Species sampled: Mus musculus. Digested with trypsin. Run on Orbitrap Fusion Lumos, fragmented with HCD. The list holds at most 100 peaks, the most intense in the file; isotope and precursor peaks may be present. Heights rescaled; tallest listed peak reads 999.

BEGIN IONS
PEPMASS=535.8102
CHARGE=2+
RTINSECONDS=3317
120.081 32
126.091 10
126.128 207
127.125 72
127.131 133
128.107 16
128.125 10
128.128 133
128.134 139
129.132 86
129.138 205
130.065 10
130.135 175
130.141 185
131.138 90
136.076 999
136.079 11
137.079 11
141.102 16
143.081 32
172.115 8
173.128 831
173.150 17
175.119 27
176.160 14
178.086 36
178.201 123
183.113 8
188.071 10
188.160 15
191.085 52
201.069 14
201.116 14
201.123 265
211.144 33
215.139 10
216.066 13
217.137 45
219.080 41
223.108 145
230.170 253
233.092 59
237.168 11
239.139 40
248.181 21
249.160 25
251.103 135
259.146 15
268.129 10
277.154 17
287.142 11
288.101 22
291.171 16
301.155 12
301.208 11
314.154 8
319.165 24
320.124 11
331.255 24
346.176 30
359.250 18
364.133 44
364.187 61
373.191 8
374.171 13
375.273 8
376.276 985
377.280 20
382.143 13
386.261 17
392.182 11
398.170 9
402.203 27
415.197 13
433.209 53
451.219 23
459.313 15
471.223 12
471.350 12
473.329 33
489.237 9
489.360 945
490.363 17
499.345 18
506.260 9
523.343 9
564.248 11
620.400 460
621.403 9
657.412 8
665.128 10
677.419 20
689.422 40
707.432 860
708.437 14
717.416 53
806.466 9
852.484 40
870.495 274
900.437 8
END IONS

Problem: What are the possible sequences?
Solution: SLYSMIK(+229.16)
Probability correct: 98%
Not ruled out: nothing close

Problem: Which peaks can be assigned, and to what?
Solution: 126.128 is reporter | 127.125 is reporter | 127.131 is reporter | 128.125 is reporter | 128.128 is reporter | 128.134 is reporter | 129.132 is reporter | 129.138 is reporter | 130.135 is reporter | 130.141 is reporter | 131.138 is reporter | 136.076 is immonium Y | 137.079 is immonium Y isotope | 173.128 is a2 | 183.113 is b2-H2O | 191.085 is internal SM-CO | 201.069 is internal SM-H2O | 201.123 is b2 | 219.080 is internal SM | 223.108 is internal YS-CO | 230.170 is cleaved tag | 233.092 is internal YS-H2O | 249.160 is internal LY-CO | 251.103 is internal YS | 277.154 is internal LY | 346.176 is b3-H2O | 359.250 is y1-NH3 | 364.133 is internal YSM-H2O | 364.187 is b3 | 376.276 is y1 | 377.280 is y1 isotope | 382.143 is internal YSM | 433.209 is b4-H2O | 451.219 is b4 | 471.350 is y2-H2O | 489.360 is y2 | 490.363 is y2 isotope | 564.248 is b5-H2O | 620.400 is y3 | 621.403 is y3 isotope | 689.422 is y4-H2O | 707.432 is y4 | 708.437 is y4 isotope | 852.484 is y5-H2O | 870.495 is y5

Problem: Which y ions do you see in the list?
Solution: y1, y2, y3, y4 and y5.

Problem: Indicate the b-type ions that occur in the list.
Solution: b2, b3 and b4.

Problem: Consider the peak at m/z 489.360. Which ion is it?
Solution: The identity of the m/z 489.360 peak is y2: the last 2 residues (IK), charge 1+.